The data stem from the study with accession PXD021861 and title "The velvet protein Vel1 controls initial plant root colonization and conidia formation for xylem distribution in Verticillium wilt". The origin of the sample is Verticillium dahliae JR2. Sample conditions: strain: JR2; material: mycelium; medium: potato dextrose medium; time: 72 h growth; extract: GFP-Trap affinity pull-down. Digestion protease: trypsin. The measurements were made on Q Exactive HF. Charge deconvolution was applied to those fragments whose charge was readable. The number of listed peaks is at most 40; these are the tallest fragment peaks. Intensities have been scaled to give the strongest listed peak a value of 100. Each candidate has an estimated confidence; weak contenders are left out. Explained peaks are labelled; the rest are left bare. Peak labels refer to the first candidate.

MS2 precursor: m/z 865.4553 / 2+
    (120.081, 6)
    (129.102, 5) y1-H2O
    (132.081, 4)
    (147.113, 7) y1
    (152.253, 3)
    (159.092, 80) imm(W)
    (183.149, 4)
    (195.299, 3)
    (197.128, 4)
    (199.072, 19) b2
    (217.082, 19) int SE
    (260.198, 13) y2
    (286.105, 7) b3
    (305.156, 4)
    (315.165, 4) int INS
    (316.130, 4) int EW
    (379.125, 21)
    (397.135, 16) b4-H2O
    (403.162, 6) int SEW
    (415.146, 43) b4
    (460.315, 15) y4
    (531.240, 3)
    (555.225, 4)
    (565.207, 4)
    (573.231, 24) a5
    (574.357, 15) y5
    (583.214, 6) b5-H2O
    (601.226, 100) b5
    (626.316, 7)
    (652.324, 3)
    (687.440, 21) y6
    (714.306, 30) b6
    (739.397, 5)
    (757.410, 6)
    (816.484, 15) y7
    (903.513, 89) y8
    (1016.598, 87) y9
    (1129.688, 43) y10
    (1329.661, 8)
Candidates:
#1 (pyro)-QSSEWLLSEINSIIK (firm)
Elemental formula: C78H124N18O26
Matched intensity: 88%
Source protein: Peptide hydrolase (BJF96_g2370, A0A366PI65)